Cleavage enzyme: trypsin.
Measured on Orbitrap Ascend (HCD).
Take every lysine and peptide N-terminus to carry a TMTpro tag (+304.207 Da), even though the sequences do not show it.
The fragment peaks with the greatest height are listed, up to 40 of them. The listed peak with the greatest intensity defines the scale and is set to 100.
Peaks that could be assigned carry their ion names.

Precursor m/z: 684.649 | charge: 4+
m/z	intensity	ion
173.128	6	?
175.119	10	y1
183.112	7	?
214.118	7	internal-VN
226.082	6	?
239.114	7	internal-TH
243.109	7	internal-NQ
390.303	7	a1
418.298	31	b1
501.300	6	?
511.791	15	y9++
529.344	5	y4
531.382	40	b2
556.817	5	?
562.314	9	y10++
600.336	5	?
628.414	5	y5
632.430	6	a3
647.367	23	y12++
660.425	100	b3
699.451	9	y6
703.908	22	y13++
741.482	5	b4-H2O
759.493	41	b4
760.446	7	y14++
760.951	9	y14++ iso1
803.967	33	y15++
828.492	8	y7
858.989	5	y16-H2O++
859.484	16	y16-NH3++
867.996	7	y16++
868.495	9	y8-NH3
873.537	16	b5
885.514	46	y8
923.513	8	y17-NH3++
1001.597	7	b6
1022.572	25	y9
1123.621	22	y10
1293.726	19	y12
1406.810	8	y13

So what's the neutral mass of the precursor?
First m/z − 1.00728, then × 4: 2734.567 Da.

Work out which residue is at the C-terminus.
Arginine (R)

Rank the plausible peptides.
LLEVNQQSLLGLTHGEAVQLLR
Conf.: 99%

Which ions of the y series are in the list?
y1, y4, y5, y6, y7, y8, y9, y10, y12, y13, y14, y15 and y16.

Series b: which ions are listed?
b1, b2, b3, b4, b5 and b6.

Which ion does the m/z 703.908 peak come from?
m/z 703.908 is identified as y13++, representing the last 13 residues (LGLTHGEAVQLLR), charge 2+.